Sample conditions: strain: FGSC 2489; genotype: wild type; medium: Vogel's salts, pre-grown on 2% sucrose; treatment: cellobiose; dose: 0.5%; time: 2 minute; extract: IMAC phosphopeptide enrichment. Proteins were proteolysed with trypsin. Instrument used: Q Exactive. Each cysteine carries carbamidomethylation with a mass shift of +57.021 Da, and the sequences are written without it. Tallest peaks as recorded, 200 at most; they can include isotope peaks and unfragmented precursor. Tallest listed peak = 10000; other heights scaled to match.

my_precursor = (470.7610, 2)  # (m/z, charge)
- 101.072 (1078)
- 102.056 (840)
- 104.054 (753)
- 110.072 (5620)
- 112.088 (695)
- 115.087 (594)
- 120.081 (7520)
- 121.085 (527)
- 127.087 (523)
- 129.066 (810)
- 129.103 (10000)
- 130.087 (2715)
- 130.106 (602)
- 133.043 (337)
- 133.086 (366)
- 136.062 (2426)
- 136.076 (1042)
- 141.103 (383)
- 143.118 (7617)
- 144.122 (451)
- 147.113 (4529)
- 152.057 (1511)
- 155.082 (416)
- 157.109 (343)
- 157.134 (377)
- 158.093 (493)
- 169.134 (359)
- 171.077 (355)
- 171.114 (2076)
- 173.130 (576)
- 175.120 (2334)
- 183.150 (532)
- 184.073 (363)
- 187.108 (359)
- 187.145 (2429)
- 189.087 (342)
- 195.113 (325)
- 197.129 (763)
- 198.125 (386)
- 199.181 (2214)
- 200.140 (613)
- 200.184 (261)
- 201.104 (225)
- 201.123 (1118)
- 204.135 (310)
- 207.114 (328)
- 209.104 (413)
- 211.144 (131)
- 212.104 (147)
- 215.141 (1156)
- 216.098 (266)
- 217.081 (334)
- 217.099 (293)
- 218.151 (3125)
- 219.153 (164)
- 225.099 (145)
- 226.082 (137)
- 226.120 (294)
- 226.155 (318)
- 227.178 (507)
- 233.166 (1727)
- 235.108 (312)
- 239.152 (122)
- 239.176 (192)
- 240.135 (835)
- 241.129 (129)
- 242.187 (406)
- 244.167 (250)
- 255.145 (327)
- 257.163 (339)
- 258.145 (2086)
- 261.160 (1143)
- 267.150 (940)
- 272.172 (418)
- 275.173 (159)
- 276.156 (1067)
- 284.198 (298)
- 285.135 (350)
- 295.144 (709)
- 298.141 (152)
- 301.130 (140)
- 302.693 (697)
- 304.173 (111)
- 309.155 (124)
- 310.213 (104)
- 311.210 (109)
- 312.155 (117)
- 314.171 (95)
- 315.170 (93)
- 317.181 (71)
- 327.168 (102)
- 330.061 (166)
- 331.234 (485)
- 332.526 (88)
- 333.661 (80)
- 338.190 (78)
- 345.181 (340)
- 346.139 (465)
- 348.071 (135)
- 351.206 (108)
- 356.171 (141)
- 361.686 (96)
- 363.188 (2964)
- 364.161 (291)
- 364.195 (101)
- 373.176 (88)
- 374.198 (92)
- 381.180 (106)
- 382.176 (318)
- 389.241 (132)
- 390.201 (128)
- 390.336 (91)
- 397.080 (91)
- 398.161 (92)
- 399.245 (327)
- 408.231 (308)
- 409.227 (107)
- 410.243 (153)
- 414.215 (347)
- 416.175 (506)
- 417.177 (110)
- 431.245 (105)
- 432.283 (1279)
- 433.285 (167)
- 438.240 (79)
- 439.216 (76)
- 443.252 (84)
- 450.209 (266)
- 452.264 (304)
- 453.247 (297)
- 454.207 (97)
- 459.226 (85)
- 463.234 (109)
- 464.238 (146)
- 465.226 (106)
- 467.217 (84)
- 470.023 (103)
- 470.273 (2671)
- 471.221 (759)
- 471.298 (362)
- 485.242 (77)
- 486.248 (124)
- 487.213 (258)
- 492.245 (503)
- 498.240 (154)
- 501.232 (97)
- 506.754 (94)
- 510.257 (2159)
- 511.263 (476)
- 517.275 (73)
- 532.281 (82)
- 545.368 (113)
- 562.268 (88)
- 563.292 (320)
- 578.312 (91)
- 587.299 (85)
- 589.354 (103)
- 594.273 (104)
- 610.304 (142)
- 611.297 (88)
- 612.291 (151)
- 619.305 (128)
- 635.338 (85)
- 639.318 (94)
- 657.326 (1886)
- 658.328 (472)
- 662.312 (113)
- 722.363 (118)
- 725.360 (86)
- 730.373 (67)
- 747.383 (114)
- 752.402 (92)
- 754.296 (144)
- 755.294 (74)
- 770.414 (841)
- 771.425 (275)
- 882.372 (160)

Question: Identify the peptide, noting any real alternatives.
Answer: GLLFFSEK, 99%

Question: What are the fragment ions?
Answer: 129.103 -> y1-H2O, 143.118 -> a2, 120.081 -> Imm-F, 147.113 -> y1, 363.188 -> y3, 130.087 -> y1-NH3, 510.257 -> y4, 258.145 -> y2-H2O, 171.114 -> b2, 657.326 -> y5, 276.156 -> y2, 770.414 -> y6, 102.056 -> Imm-E, 130.106 -> y1-H2O M+1, 121.085 -> Imm-F M+1, 492.245 -> y4-H2O, 511.263 -> y4 M+1, 658.328 -> y5 M+1, 144.122 -> a2 M+1, 345.181 -> y3-H2O, 382.176 -> internal-FFS, 408.231 -> internal-LFF, 284.198 -> b3, 364.195 -> y3 M+1, 639.318 -> y5-H2O, 752.402 -> y6-H2O

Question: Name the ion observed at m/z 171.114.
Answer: That peak, m/z 171.114, is b2: the first 2 residues (GL), charge 1+.

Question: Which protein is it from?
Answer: PH domain-containing protein (NCU00935, Q7SFB2), residues 140 to 147.